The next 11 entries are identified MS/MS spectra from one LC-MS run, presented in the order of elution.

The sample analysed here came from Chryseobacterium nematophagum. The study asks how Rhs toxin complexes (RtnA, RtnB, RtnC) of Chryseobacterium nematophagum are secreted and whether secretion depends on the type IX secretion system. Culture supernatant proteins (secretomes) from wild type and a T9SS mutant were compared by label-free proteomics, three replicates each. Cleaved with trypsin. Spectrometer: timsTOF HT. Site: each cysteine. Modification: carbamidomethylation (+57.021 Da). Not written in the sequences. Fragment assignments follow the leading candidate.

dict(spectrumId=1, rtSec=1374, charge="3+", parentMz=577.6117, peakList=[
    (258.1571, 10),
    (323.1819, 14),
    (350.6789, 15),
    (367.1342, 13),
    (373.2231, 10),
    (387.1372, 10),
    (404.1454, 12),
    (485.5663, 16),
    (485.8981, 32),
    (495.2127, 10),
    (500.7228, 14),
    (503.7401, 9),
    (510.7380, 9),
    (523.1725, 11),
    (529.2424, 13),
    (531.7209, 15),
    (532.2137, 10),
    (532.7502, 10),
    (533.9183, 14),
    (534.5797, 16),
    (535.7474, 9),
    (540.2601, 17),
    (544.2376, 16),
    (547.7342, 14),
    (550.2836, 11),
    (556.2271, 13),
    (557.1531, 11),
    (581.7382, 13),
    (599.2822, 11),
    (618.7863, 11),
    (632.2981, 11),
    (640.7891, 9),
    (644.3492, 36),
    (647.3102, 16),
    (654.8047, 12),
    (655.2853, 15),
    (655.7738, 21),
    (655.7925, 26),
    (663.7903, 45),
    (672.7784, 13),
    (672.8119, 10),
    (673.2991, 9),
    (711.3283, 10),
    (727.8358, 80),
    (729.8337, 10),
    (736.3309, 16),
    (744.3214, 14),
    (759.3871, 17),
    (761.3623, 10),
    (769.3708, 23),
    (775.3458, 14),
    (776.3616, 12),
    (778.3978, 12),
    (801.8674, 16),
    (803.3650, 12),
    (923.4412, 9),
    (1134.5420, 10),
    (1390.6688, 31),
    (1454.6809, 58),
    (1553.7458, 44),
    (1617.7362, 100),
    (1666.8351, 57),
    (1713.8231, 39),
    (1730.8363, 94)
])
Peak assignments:
| m/z | ion |
|---|---|
| 1617.7362 | y12 |
| 727.8358 | y11^2+ |
| 1454.6809 | y11 |
| 663.7903 | y10^2+ |
| 644.3492 | y5 |
| 1390.6688 | y11-CH4SO |
| 759.3871 | y6 |
| 544.2376 | b8^2+ |
| 655.2853 | y10-NH3^2+ |
| 367.1342 | int(DHN) |
| 258.1571 | b4-H2O^2+ |
Candidate: LYKQEM[Oxidation]YDHNFVK (confidence 90%)
From protein: RHS repeat protein (D1632_15390, A0A3M7L862)
Protein positions: 705-717

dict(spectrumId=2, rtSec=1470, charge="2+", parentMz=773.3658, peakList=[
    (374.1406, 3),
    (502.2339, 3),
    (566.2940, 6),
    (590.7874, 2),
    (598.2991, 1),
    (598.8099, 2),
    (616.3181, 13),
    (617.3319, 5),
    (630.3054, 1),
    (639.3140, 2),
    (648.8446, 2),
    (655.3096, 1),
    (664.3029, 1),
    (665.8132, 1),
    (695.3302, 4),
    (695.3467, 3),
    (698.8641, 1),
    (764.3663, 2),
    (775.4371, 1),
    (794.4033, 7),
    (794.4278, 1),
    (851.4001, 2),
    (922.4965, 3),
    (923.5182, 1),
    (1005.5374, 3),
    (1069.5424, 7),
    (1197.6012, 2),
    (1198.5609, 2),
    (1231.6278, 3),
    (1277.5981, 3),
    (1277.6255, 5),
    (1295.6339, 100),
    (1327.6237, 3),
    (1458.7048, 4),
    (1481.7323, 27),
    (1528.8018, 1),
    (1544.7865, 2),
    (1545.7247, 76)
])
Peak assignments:
| m/z | ion |
|---|---|
| 1295.6339 | y10 |
| 1545.7247 | precursor |
| 794.4033 | y6 |
| 1069.5424 | y8 |
| 566.2940 | y4 |
| 1277.6255 | y10-H2O |
| 1458.7048 | y11 |
| 695.3302 | y5 |
| 502.2339 | int(PEM[Oxidation]K) |
| 922.4965 | y7 |
| 1005.5374 | y8-CH4SO |
| 1231.6278 | y10-CH4SO |
| 374.1406 | int(PEM[Oxidation]) |
| 639.3140 | y10-H2O^2+ |
| 1198.5609 | y9 |
| 764.3663 | precursor-H2O^2+ |
| 590.7874 | y9-H2O^2+ |
| 851.4001 | b7 |
Candidate: SYPEM[Oxidation]KVEYVER (confidence 99%)

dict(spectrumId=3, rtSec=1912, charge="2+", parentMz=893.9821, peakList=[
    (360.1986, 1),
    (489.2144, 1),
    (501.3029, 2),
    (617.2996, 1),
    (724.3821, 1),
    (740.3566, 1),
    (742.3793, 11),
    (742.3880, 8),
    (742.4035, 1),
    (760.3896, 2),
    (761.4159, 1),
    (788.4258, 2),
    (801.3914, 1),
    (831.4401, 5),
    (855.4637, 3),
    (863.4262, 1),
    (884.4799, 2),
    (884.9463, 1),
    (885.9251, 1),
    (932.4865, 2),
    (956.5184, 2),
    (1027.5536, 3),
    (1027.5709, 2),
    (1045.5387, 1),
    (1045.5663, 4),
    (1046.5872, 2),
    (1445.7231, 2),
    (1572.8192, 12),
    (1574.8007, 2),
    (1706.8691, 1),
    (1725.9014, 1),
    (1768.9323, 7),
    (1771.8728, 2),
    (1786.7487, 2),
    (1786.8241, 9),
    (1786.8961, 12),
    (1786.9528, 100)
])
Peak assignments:
| m/z | ion |
|---|---|
| 1786.9528 | precursor |
| 1572.8192 | y15 |
| 742.3880 | y7 |
| 831.4401 | b8 |
| 1045.5663 | b10 |
| 855.4637 | y8 |
| 1027.5536 | y10 |
| 956.5184 | y9 |
| 932.4865 | b9 |
| 501.3029 | b5 |
| 760.3896 | b7 |
| 724.3821 | y7-H2O |
| 360.1986 | y3 |
Candidate: TIKTGQMATIPIGDQGR (confidence 90%)

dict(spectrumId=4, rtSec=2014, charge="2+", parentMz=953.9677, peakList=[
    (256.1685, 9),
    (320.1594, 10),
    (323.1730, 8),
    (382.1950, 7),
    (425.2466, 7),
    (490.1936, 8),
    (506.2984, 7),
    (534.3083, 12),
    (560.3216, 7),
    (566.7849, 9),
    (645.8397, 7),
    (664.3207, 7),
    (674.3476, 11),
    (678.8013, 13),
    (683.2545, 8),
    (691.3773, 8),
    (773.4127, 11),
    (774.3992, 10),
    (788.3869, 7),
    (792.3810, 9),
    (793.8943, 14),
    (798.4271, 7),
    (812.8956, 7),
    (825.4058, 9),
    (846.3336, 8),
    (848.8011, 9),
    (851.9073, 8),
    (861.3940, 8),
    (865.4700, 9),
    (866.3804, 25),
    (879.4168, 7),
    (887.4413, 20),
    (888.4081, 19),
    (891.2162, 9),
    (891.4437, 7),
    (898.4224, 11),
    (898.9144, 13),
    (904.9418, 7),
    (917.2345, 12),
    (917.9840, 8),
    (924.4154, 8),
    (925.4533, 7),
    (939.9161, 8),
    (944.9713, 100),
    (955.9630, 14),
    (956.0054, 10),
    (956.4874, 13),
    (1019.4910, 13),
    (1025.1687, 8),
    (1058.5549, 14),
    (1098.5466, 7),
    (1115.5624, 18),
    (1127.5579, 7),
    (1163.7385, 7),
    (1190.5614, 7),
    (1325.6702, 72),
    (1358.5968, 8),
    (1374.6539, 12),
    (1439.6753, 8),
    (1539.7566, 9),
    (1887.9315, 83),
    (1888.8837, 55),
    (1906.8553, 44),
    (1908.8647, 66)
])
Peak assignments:
| m/z | ion |
|---|---|
| 944.9713 | precursor-H2O^2+ |
| 888.4081 | b8-H2O |
| 1115.5624 | y11 |
| 1058.5549 | y10 |
| 1019.4910 | b9 |
| 773.4127 | y7 |
| 674.3476 | y6 |
| 792.3810 | b6 |
| 825.4058 | y15^2+ |
| 1098.5466 | y11-NH3 |
Candidate: EKYIEEGGIDVNGLENK (confidence 90%)
From protein: T9SS C-terminal target domain-containing protein (D1632_09960, A0A3M7LEH2)
Protein positions: 535-551

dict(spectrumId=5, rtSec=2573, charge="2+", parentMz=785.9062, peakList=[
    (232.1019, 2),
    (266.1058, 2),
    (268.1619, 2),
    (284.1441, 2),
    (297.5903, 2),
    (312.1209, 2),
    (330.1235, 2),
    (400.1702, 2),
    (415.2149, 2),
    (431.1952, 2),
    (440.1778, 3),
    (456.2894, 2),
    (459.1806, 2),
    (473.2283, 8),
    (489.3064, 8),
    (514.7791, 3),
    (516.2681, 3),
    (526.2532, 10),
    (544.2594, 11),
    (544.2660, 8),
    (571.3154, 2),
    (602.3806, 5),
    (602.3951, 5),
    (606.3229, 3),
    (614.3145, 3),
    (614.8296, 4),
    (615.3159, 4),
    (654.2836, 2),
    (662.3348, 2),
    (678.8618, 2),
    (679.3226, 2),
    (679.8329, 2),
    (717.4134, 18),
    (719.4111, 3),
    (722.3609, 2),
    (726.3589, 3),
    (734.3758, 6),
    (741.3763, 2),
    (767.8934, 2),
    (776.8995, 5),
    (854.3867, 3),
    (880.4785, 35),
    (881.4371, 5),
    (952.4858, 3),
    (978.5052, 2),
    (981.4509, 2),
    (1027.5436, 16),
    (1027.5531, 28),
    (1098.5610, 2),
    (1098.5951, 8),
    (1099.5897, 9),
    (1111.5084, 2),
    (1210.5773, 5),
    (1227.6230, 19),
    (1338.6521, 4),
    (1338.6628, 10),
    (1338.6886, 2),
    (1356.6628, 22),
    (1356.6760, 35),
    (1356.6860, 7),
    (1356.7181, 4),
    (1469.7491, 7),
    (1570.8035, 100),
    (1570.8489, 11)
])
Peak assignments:
| m/z | ion |
|---|---|
| 1570.8035 | precursor |
| 880.4785 | y7 |
| 1356.6628 | y11 |
| 1227.6230 | y10 |
| 717.4134 | y6 |
| 1027.5436 | y8 |
| 544.2594 | b5 |
| 1338.6628 | y11-H2O |
| 526.2532 | b5-H2O |
| 489.3064 | y4 |
| 473.2283 | b4 |
| 1469.7491 | y12 |
| 776.8995 | precursor-H2O^2+ |
| 602.3806 | y5 |
| 614.3145 | y10^2+ |
| 854.3867 | b7 |
| 516.2681 | a5 |
Candidate: TIEEAFYDLDKVK (confidence 99%)
From protein: fumarylacetoacetase (fahA, A0A3M7LA29)
Protein positions: 102-114

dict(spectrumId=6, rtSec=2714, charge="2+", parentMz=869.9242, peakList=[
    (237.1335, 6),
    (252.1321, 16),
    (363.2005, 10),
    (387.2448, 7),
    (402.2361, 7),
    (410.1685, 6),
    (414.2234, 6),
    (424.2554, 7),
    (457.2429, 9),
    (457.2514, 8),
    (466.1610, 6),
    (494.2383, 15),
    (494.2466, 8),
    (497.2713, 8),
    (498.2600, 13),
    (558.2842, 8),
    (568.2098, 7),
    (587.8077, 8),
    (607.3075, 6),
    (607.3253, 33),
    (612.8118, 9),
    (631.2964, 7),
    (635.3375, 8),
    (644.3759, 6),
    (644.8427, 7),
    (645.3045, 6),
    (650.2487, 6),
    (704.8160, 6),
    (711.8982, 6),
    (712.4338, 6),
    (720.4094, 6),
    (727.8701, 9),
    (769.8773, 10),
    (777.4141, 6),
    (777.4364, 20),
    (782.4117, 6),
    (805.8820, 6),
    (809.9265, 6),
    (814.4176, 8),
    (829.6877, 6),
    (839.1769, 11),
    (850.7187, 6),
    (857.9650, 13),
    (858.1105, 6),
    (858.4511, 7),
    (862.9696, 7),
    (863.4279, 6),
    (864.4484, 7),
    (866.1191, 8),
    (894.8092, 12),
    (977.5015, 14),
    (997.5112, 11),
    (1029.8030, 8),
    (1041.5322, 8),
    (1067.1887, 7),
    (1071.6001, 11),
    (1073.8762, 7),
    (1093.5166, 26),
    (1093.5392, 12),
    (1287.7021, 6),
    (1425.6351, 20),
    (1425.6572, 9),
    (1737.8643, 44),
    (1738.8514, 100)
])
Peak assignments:
| m/z | ion |
|---|---|
| 1738.8514 | precursor |
| 607.3253 | y5 |
| 1425.6351 | y13 |
| 777.4364 | y7 |
| 494.2383 | y4 |
| 498.2600 | b5-NH3 |
| 1093.5392 | y10 |
| 363.2005 | y3 |
| 769.8773 | y14^2+ |
| 497.2713 | b5-H2O |
| 864.4484 | y8 |
| 704.8160 | y13-NH3^2+ |
| 720.4094 | y6 |
Candidate: LSLSNMDNSGLLMTSR (confidence 99%)

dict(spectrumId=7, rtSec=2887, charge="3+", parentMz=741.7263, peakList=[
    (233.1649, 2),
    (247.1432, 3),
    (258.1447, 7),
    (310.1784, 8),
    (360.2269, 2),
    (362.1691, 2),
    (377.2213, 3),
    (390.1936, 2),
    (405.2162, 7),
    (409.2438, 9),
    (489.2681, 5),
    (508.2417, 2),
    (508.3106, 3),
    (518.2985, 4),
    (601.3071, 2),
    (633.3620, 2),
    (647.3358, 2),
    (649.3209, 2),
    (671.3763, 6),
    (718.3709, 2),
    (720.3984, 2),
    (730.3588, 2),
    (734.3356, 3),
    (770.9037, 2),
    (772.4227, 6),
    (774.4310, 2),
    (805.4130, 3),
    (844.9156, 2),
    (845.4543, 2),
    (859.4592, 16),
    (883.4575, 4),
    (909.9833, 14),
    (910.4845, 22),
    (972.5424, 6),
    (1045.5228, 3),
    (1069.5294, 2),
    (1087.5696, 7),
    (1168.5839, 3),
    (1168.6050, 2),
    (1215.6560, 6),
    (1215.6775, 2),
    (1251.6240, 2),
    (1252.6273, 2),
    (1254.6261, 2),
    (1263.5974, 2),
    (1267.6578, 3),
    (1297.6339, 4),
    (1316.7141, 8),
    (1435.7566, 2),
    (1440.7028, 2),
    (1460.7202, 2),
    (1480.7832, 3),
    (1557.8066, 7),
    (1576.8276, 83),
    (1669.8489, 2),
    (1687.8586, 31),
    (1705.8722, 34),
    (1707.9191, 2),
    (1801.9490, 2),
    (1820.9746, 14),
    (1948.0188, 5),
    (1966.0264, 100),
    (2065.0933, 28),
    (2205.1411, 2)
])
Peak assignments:
| m/z | ion |
|---|---|
| 1966.0264 | y16 |
| 1576.8276 | y13 |
| 1705.8722 | y14 |
| 1687.8586 | y14-H2O |
| 2065.0933 | y17 |
| 910.4845 | y15^2+ M+1 |
| 859.4592 | y7 |
| 909.9833 | y15^2+ |
| 409.2438 | y3 |
| 310.1784 | y2 |
| 1316.7141 | y11 |
| 1087.5696 | y9 |
| 405.2162 | b4 |
| 258.1447 | b3 |
| 1215.6560 | y10 |
| 972.5424 | y8 |
| 671.3763 | y5 |
| 772.4227 | y6 |
| 489.2681 | int(VFIE) |
| 1948.0188 | y16-H2O |
| 518.2985 | b5 |
| 508.3106 | y4 |
| 377.2213 | a4 |
| 247.1432 | int(VF) |
| 647.3358 | b6 |
| 1252.6273 | b11 M+1 |
| 362.1691 | int(PYT) |
| 508.2417 | int(YTKD) |
| 1801.9490 | y15-NH3 |
| 360.2269 | int(VFI) |
| 1251.6240 | b11 |
| 844.9156 | y14-NH3^2+ |
Candidate: SAVFIEPYTKDLSTYVVYK (confidence 99%)

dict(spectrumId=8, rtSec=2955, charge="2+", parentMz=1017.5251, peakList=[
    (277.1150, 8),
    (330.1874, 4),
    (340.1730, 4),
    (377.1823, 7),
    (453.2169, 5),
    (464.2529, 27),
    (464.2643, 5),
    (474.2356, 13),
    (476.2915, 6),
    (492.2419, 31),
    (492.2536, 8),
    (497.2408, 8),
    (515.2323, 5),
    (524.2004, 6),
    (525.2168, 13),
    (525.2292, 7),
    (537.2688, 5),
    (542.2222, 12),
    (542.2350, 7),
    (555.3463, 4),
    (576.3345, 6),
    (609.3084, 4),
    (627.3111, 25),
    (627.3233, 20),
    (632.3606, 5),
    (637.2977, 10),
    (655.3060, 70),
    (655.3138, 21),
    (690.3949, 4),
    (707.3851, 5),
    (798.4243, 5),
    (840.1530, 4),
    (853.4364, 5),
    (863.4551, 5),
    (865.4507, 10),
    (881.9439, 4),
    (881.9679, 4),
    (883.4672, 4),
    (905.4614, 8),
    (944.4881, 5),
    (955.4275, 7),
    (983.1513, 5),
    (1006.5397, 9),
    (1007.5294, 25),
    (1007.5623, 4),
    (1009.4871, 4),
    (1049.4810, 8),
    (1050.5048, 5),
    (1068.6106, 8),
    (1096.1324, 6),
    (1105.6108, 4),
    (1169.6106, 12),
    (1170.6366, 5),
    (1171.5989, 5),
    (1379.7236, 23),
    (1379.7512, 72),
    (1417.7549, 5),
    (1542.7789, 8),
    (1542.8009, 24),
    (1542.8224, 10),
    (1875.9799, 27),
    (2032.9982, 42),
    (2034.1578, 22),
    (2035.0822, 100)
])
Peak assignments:
| m/z | ion |
|---|---|
| 1379.7512 | y12 |
| 655.3060 | b6 |
| 492.2419 | b5 |
| 464.2529 | a5 |
| 1875.9799 | y16 |
| 627.3111 | a6 |
| 1542.8009 | y13 |
| 474.2356 | b5-H2O |
| 1169.6106 | y10 |
| 865.4507 | b8 |
| 637.2977 | b6-H2O |
| 1006.5397 | y9 |
| 497.2408 | int(IGYY) |
| 853.4364 | y14^2+ |
| 537.2688 | int(YYPI) |
| 881.9439 | y15^2+ |
Candidate: SAIGYYPIYSTETILQSK (confidence 90%)

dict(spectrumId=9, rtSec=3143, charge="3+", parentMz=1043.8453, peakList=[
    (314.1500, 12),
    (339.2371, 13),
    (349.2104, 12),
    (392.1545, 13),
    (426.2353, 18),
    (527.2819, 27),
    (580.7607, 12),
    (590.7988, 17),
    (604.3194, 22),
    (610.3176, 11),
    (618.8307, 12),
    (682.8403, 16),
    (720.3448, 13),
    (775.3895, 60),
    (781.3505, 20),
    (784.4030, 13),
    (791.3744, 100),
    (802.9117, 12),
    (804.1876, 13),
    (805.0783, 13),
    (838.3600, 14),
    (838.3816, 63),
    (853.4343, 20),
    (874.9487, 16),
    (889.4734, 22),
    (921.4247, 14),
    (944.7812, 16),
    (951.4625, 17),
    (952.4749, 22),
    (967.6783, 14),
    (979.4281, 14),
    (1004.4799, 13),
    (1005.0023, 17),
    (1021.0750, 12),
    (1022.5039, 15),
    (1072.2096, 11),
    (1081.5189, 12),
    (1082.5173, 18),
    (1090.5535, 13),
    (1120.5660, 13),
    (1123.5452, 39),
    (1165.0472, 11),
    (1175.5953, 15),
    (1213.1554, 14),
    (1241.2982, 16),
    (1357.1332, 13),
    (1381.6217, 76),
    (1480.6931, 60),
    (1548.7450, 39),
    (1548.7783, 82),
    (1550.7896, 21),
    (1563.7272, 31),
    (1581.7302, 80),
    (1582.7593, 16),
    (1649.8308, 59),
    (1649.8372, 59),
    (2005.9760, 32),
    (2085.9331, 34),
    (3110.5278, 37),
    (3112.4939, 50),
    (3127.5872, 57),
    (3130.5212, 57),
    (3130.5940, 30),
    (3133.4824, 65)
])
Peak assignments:
| m/z | ion |
|---|---|
| 1548.7783 | y14 |
| 1581.7302 | b16 |
| 1381.6217 | b14 |
| 838.3816 | y7 |
| 1480.6931 | b15 |
| 1649.8308 | y15 |
| 1123.5452 | y10 |
| 1563.7272 | b16-H2O |
| 527.2819 | int(PSQIT) |
| 604.3194 | b6 |
| 781.3505 | y6 |
| 426.2353 | int(PSQI) |
| 951.4625 | y8 |
| 682.8403 | y12^2+ |
| 874.9487 | y16^2+ |
| 1022.5039 | y9 |
| 921.4247 | b9 |
| 1004.4799 | y9-H2O |
| 349.2104 | y3 |
Candidate: YINGGVDTTSSTNAVTPSQITALGMWDTTK (confidence 90%)
From protein: Uncharacterized protein (D1632_17050, A0A3M7L5L1)
Protein positions: 156-185

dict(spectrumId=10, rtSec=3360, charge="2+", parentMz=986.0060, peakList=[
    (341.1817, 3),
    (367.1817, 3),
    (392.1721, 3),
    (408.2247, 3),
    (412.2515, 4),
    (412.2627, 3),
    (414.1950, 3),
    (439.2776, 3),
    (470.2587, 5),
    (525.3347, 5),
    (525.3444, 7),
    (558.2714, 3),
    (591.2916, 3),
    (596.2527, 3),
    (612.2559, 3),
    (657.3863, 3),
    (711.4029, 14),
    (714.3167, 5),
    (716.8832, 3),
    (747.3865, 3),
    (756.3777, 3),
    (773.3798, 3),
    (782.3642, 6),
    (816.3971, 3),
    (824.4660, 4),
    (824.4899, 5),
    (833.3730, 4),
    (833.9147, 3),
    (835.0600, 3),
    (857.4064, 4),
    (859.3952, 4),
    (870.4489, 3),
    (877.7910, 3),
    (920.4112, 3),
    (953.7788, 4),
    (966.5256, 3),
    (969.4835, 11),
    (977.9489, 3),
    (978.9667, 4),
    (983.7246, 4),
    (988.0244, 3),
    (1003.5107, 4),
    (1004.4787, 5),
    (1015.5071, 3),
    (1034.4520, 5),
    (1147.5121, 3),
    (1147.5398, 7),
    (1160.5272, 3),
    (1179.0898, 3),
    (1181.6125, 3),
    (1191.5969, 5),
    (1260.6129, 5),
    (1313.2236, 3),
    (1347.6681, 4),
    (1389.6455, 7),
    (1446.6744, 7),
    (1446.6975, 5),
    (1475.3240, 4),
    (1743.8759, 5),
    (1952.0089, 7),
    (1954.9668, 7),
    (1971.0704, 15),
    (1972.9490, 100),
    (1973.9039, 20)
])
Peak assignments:
| m/z | ion |
|---|---|
| 711.4029 | b7 |
| 1147.5398 | y10 |
| 1389.6455 | y12 |
| 1446.6744 | y13 |
| 824.4899 | b8 |
| 1260.6129 | y11 |
| 1743.8759 | y16 |
| 525.3347 | b5 |
| 1034.4520 | y9 |
| 833.3730 | y7 |
| 412.2515 | b4 |
| 920.4112 | y8 |
Candidate: VQIALGEIINSYYDSGTK (confidence 99%)

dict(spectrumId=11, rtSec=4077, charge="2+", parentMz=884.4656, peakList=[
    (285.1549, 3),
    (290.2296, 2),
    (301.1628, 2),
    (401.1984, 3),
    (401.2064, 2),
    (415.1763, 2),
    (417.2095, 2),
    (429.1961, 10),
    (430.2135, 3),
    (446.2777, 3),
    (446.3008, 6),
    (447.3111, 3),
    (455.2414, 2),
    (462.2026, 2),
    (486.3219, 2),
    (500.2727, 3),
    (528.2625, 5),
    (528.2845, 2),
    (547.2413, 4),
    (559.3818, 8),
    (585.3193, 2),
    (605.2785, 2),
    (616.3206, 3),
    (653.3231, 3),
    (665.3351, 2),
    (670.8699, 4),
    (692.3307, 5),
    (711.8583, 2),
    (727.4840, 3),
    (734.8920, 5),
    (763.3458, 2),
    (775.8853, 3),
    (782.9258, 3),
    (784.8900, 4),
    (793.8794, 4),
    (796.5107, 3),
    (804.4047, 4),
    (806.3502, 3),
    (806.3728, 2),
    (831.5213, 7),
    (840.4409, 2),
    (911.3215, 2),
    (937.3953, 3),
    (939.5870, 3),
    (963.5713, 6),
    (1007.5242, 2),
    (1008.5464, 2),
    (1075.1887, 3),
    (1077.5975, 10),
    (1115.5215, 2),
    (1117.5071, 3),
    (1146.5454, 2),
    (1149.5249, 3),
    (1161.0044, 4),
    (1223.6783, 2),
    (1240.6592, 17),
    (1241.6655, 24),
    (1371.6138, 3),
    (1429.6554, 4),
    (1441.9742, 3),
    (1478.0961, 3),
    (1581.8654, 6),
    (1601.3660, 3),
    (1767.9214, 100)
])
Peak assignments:
| m/z | ion |
|---|---|
| 1767.9214 | precursor |
| 1241.6655 | y11 M+1 |
| 1240.6592 | y11 |
| 429.1961 | b4 |
| 1077.5975 | y10 |
| 559.3818 | y5 |
| 831.5213 | y8 |
| 1581.8654 | y14 |
| 446.3008 | y4 |
| 528.2625 | b5 |
| 734.8920 | y13^2+ |
| 806.3502 | b7 |
| 500.2727 | a5 |
| 782.9258 | y14-NH3^2+ |
| 727.4840 | y7-NH3 |
| 937.3953 | b8 |
| 840.4409 | y15-NH3^2+ |
| 605.2785 | b11^2+ |
Candidate: ADIEVYDMSGKLVISK (confidence 99%)